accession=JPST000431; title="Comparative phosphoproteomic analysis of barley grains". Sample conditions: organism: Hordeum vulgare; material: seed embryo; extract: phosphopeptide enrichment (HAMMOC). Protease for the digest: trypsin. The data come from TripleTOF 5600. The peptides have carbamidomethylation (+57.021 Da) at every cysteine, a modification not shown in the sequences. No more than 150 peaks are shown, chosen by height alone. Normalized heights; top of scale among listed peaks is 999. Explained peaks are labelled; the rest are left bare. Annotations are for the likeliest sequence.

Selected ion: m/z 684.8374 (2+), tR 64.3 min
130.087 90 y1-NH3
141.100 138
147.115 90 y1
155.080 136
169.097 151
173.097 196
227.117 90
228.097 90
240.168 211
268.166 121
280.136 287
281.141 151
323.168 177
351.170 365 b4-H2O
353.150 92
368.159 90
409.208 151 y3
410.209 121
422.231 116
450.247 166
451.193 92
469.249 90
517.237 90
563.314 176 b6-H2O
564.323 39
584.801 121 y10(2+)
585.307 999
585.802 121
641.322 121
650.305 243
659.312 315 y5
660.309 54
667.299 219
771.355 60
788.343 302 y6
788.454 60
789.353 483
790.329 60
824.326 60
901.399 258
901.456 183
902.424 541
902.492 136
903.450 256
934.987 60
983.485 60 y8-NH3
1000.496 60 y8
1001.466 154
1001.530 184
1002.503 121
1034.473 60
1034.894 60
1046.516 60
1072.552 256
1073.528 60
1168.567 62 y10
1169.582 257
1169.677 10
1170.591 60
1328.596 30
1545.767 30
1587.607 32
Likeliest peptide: EAPAVIESYFDK
Confidence: 99%
PTMs: none
Formula: C63H93N13O21
Calculated mass: 1367.6609 Da
Error: -0.5 ppm
Share of listed intensity explained: 18%
Bonds covered: 6 of 11
Measured neutral mass: 1367.660 Da
Stretches of unproven order: E1-A2, P3-A4, V5-I6, S8-Y9, F10-D11